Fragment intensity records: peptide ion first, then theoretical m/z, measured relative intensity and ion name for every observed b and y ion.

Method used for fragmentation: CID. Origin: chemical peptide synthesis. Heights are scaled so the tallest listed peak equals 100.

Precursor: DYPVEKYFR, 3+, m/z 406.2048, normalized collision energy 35
161.60	1	y2++
175.12	2	y1+
243.13	1	y3++
279.10	8	b2+
307.18	1	y4++
322.19	2	y2+
366.68	1	b6++
371.70	2	y5++
376.15	1	b3+
421.23	5	y6++
448.21	1	b7++
469.76	100	y7++
475.22	1	b4+
485.25	1	y3+
521.75	1	b8++
551.29	1	y8++
604.26	1	b5+
613.35	1	y4+
732.36	1	b6+
742.39	1	y5+
841.46	1	y6+
895.42	1	b7+

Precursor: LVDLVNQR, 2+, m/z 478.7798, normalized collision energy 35
175.12	1	y1+
213.16	24	b2+
258.65	1	y4++
303.18	3	y2+
315.19	1	y5++
328.19	17	b3+
372.70	3	y6++
417.22	32	y3+
422.24	2	y7++
441.27	17	b4+
516.29	31	y4+
540.34	16	b5+
629.37	13	y5+
654.38	2	b6+
744.40	100	y6+
782.44	1	b7+
843.47	2	y7+

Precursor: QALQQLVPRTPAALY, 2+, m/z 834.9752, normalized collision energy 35
295.17	1	y2+
313.19	1	b3+
366.20	1	y3+
396.22	1	y7++
437.24	1	y4+
441.25	2	b4+
494.28	1	y9++
517.81	1	b9++
534.29	4	y5+
568.33	1	b10++
569.30	1	b5+
614.86	1	y11++
616.86	1	b11++
635.34	1	y6+
652.38	2	b12++
678.89	4	y12++
682.39	4	b6+
687.90	9	b13++
735.43	6	y13++
744.44	20	b14++
770.95	1	y14++
781.46	31	b7+
791.44	2	y7+
878.51	1	b8+
888.49	100	y8+
987.56	15	y9+
1034.61	2	b9+
1100.65	5	y10+
1135.66	6	b10+
1228.70	3	y11+
1232.71	1	b11+
1303.75	1	b12+
1356.76	2	y12+
1374.79	1	b13+
1469.85	1	y13+
1487.87	1	b14+
1540.88	1	y14+

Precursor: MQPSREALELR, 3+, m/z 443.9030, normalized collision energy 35
175.12	1	y1+
209.13	1	y3++
260.11	10	b2+
265.67	1	y4++
288.20	2	y2+
300.65	1	b5++
357.16	1	b3+
365.17	1	b6++
365.71	1	y6++
400.69	1	b7++
417.25	1	y3+
457.23	1	b8++
487.27	1	y8++
521.75	1	b9++
530.33	1	y4+
535.80	100	y9++
578.29	1	b10++
599.83	4	y10++
600.29	4	b5+
601.37	1	y5+
729.33	1	b6+
730.41	1	y6+
800.37	1	b7+
913.46	1	b8+